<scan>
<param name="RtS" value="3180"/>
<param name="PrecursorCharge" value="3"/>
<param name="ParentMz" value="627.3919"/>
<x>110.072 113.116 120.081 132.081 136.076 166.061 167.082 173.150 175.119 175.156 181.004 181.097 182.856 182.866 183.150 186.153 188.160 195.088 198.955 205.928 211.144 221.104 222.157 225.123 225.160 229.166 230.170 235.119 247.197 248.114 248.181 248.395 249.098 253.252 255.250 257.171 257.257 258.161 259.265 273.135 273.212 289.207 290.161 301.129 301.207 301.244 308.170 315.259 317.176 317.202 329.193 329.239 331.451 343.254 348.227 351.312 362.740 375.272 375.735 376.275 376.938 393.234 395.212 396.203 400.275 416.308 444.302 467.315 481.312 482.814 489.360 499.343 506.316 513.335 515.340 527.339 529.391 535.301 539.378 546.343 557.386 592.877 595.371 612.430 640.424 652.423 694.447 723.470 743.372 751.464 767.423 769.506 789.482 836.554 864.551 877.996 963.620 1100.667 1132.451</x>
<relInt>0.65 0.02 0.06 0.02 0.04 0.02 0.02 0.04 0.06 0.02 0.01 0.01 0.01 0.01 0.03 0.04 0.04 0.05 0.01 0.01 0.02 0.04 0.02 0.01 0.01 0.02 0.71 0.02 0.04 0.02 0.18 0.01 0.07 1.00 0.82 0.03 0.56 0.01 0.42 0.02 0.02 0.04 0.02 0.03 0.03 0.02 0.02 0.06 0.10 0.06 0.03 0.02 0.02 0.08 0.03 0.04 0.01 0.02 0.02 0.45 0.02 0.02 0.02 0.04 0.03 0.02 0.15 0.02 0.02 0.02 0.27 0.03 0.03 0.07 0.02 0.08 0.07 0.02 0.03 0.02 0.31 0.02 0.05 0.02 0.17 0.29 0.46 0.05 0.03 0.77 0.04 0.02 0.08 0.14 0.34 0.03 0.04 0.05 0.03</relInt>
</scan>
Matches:
1. [TMT6plex]-LTLHGLVQHYIK[TMT6plex] | very strong, 99%
PTMs: a TMT 6/10/11-plex tag on the N-terminus and a TMT 6/10/11-plex tag on K12
Elemental formula: C83[13C]8H148N20[15N]2O20
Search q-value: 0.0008
Measured neutral mass: 1879.154 Da
Stretches of unproven order: none
Matched peaks:
751.464: b5
230.170: cleaved tag
110.072: immonium H
694.447: b4
376.275: y1
864.551: b6
557.386: b3
652.423: y3
489.360: y2
444.302: b2
836.554: a6
343.254: b1
789.482: y4
529.391: a3
315.259: a1
723.470: a5
195.088: int. HG
136.076: immonium Y
963.620: b7
301.129: int. HY
539.378: b3-H2O
273.135: int. HY-CO
546.343: b8^2
416.308: a2
308.170: int. LHG

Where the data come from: Organism: Lathyrus oleraceus subsp. oleraceus. Sample conditions: material: seed protein isolate. The digest was prepared with trypsin. Mass spectrometer used: Q Exactive.